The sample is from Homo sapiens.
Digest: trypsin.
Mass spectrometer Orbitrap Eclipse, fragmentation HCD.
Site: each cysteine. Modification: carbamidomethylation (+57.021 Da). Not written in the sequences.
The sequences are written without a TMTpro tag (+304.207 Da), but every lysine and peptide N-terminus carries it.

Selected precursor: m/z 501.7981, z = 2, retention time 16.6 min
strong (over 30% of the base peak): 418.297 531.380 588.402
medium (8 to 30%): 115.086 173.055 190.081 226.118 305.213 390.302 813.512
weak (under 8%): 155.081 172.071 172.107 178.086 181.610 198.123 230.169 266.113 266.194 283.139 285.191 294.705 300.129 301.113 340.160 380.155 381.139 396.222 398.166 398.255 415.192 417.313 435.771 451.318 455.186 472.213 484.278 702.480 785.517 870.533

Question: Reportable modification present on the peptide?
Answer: No modification to report.

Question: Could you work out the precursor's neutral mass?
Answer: Neutral mass = 2 × (m/z − 1.00728) = 1001.582 Da.

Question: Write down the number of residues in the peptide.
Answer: 7 residues long.

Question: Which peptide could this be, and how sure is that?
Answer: ILGPQGN (very strong, 98%)

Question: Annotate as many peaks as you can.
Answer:
mz,ion
588.402,b3
418.297,b1
531.380,b2
173.055,y2-NH3
390.302,a1
226.118,internal PQ
190.081,y2
305.213,whole tag
813.512,b5
398.166,y4-NH3
283.139,internal GPQ
785.517,a5
155.081,internal GP
415.192,y4
301.113,y3-NH3
870.533,b6
472.213,y5
300.129,y3-H2O
455.186,y5-NH3
340.160,internal GPQG
172.071,y2-H2O
396.222,internal LGPQ
198.123,internal PQ-CO

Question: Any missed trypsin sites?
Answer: None present.

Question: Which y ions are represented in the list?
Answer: y2, y4 and y5.

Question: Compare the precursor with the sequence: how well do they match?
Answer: Since the calculated m/z is 501.7988, the error works out to -1.4 ppm.